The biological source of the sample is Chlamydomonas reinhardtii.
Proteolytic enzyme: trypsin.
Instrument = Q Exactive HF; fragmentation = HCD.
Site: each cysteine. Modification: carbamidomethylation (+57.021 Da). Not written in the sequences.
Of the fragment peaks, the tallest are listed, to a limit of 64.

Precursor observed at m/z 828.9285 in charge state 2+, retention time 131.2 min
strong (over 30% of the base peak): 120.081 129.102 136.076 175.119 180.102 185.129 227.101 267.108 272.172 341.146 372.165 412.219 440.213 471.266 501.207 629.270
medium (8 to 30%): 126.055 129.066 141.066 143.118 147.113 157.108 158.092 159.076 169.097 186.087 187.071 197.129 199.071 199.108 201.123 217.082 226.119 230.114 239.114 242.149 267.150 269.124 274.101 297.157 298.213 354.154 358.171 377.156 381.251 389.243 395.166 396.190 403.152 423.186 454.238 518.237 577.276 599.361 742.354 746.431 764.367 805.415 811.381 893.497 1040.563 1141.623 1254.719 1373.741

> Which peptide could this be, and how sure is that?
ESADLTFFFKPQAR
ID confidence: confident, 99%

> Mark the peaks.
120.081 imm. F | 157.108 y1-H2O | 158.092 y1-NH3 | 175.119 y1 | 199.071 b2-H2O | 217.082 b2 | 274.101 SAD internal | 297.157 PQA internal | 396.190 TFF internal | 403.152 b4 | 454.238 y4-NH3 | 471.266 y4 | 599.361 y5 | 746.431 y6 | 893.497 y7 | 1040.563 y8 | 1141.623 y9

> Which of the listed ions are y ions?
y1, y4, y5, y6, y7, y8 and y9.

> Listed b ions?
b2 and b4.

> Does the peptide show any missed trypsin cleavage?
Zero missed sites.

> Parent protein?
Uncharacterized protein (CHLRE_01g025400v5, A0A2K3E6E5), residues 4274 to 4287.